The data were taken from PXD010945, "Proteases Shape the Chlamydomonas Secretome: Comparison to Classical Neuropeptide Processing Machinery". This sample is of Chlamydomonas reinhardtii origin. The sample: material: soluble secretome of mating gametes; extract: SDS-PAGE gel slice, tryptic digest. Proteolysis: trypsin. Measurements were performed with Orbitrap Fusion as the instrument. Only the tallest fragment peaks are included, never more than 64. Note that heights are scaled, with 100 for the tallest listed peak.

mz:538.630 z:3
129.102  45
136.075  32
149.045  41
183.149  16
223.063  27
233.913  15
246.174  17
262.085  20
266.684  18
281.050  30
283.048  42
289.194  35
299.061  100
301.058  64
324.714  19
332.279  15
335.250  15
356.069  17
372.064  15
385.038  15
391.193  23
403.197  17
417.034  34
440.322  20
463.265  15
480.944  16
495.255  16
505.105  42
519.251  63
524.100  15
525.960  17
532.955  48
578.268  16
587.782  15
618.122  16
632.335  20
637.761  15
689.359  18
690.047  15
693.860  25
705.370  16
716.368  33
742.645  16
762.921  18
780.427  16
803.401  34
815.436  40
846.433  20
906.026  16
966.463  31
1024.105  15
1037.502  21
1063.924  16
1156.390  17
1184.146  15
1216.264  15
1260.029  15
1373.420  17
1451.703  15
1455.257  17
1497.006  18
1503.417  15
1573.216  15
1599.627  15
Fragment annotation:
ion	m/z
y4	519.251
p-17^3	532.955
b5^2	289.194
y7	803.401
imm. Y	136.075
y8	966.463
y12^2	693.860
y3	391.193
y9	1037.502
y5	632.335
b4	440.322
b6^2	324.714
y6	689.359
b8^2	463.265
y10^2	587.782
Peptide call: KVLVHAYNGIQSER
Confidence in the match: very high, 99%
Formula: C71H116N22O21; Calculated monoisotopic mass: 1612.8685 Da; Explained intensity: 27%; Observed mass: 1612.868 Da